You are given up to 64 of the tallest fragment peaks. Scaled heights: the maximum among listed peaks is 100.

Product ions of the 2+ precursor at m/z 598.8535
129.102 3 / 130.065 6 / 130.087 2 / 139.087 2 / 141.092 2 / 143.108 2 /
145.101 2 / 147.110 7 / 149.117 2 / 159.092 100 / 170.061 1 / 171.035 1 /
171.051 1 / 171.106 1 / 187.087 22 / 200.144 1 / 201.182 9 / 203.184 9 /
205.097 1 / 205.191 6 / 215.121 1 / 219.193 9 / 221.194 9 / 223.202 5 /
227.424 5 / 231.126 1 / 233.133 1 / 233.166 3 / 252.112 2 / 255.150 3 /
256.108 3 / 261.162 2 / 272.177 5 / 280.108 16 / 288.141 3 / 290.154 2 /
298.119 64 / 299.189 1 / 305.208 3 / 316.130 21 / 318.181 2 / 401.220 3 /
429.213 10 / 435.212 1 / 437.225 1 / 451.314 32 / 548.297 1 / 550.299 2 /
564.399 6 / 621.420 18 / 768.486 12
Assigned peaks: y1 at 451.314 | y2 at 564.399 | y3 at 621.420 | y4 at 768.486 | b2 at 316.130 | b3 at 429.213 | b2-H2O at 298.119 | a3 at 401.220 | internal-FG at 205.097 | internal-LFG at 318.181 | Imm-W at 159.092
Best hit: (+42.01)-SWLFGIK(+304.21)
ID confidence: 98%
Error: +1.4 ppm
Explained intensity: 63%
Bonds covered: 5 of 6
Precursor neutral mass: 1195.692 Da

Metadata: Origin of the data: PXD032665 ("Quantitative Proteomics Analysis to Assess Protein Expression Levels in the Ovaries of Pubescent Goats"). Origin (species): Capra hircus. Experimental condition: strain: Anhui white goat; material: ovary; itraq mix: prepubertal and pubertal ovaries. Proteins were digested with trypsin. The data come from Q Exactive HF.